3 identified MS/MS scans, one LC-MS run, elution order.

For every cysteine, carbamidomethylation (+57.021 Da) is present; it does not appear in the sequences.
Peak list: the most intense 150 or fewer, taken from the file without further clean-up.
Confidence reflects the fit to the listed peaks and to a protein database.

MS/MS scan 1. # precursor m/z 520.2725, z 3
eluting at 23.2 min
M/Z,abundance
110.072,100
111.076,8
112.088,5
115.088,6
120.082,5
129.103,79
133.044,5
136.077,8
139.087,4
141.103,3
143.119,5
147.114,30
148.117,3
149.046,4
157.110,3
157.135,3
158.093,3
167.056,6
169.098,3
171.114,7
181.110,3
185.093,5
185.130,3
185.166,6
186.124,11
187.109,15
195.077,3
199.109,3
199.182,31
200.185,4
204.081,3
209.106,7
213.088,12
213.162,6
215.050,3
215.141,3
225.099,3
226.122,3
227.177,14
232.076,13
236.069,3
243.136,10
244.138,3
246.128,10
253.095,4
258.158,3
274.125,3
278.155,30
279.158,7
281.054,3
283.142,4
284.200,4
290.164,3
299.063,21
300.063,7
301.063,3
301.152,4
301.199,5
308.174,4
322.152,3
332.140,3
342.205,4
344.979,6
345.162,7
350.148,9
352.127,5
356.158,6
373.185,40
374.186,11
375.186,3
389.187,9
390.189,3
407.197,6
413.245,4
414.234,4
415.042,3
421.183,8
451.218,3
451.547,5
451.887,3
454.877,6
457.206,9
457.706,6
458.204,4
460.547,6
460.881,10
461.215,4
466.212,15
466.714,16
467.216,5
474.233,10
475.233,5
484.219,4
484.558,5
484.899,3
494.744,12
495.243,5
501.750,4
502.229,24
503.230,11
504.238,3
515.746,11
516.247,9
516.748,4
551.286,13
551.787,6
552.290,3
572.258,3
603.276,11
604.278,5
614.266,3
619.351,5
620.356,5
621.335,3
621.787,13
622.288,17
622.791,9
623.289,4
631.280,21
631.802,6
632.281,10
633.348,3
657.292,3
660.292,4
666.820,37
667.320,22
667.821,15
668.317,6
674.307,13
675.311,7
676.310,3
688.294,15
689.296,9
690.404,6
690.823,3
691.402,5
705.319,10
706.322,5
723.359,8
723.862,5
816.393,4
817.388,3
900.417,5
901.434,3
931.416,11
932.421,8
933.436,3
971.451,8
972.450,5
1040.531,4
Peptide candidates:
#1 LLACIASRPGQCGR (confidence 0.90)
Protein: Small ribosomal subunit protein eS8 (Rps8, P62242); Residues: 171-184; Precursor neutral mass: 1557.796 Da; Stretches of unproven order: A3-C4, A6-R8, P9-R14
Fragment annotation:
- 674.31: y6
- 494.74: y9^2+
- 551.29: y10^2+
- 666.82: y12^2+
- 723.36: y13^2+
- 227.18: b2
- 157.11: y1-H2O
- 158.09: y1-NH3
- 407.20: y7-NH3^2+
- 900.42: y8-NH3
- 971.45: y9-NH3
- 199.18: a2
- 112.09: R-NH3 immonium
- 133.04: C(cam) immonium
- 200.19: a2 13C
- 495.24: y9^2+ 13C
- 551.79: y10^2+ 13C
- 552.29: y10^2+ 13C2
- 667.32: y12^2+ 13C
- 667.82: y12^2+ 13C2
- 668.32: y12^2+ 13C3
- 675.31: y6 13C
- 676.31: y6 13C2
- 723.86: y13^2+ 13C
- 972.45: y9-NH3 13C

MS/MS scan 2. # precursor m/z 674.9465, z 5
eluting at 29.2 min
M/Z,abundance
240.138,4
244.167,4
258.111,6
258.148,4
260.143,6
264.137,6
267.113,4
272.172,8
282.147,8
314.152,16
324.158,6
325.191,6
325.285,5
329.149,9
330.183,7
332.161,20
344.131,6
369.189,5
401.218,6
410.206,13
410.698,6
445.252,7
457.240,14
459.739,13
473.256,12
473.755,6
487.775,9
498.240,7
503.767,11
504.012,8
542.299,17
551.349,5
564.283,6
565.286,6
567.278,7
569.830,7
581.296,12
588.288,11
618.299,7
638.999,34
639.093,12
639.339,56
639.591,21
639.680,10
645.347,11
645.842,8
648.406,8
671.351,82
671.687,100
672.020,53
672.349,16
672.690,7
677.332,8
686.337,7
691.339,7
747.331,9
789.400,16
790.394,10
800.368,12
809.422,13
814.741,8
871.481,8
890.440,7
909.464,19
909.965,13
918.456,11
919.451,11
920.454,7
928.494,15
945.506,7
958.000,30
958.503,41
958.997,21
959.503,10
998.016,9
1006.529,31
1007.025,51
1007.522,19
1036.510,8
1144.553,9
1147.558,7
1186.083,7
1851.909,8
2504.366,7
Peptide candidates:
#1 TEMKQEAPPSFLPPEASQLKTDRPQFQNR (confidence 0.90)
Protein: Heterogeneous nuclear ribonucleoprotein U-like protein 1 (Hnrnpul1, Q8VDM6); Residues: 144-172; Precursor neutral mass: 3369.696 Da; Stretches of unproven order: T1-Q5, A7-L12, E15-A16, S17-L19, T21-D22, P24-Q25, F26-R29
Fragment annotation:
- 564.28: y4
- 789.40: y6
- 945.51: y7
- 473.26: y7^2+
- 581.30: y9^2+
- 645.35: y10^2+
- 809.42: y13^2+
- 909.46: y15^2+
- 958.00: y16^2+
- 639.00: y16^3+
- 1006.53: y17^2+
- 671.35: y17^3+
- 918.46: y24^3+
- 618.30: b5
- 747.33: b6
- 928.49: y7-NH3
- 1144.55: y9-NH3
- 998.02: y17-NH3^2+
- 344.13: b3-H2O
- 800.37: b7-H2O
- 1147.56: b21-NH3^2+
- 264.14: internal-PPS-H2O
- 282.15: internal-PPS
- 314.15: internal-PSF-H2O
- 324.16: internal-PPE
- 329.15: internal-QEA
- 332.16: internal-PSF
- 369.19: internal-DRP
- 457.24: internal-KQEA
- 542.30: internal-PPSFL
- 473.76: y7^2+ 13C
- 639.34: y16^3+ 13C
- 645.84: y10^2+ 13C
- 671.69: y17^3+ 13C
- 672.02: y17^3+ 13C2
- 672.35: y17^3+ 13C3
- 909.97: y15^2+ 13C
- 958.50: y16^2+ 13C
- 959.00: y16^2+ 13C2
- 959.50: y16^2+ 13C3
- 1007.03: y17^2+ 13C
- 1007.52: y17^2+ 13C2

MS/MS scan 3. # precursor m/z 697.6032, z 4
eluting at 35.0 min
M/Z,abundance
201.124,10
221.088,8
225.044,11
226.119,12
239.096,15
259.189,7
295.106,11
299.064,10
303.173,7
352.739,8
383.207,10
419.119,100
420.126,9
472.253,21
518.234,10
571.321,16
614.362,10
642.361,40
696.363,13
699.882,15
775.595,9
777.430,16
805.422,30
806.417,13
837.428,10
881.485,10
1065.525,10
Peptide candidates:
#1 VRTDVAYPAGFMDVISIDKSGENFR (confidence 0.90)
Protein: 40S ribosomal protein S4 (Rps4l, Q3V1Z5); Residues: 76-100; Precursor neutral mass: 2786.384 Da; Stretches of unproven order: V1-D4, P8-S16, I17-D18, K19-R25
Fragment annotation:
- 837.43: y7
- 1065.53: y9
- 472.25: b4
- 571.32: b5
- 642.36: b6
- 805.42: b7
- 614.36: a6
- 777.43: a7
- 226.12: internal-PAG

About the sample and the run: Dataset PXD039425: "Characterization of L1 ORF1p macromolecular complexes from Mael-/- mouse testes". The biological source of the sample is Mus musculus. Conditions of this sample: strain: C57BL/6; material: testis extract; genotype: Mael knockout; time: 3 months of age; treatment: anti-ORF1p immunoprecipitation; rnase treatment: none. Protein cleavage by trypsin. Precursors were fragmented using HCD; instrument: Q Exactive.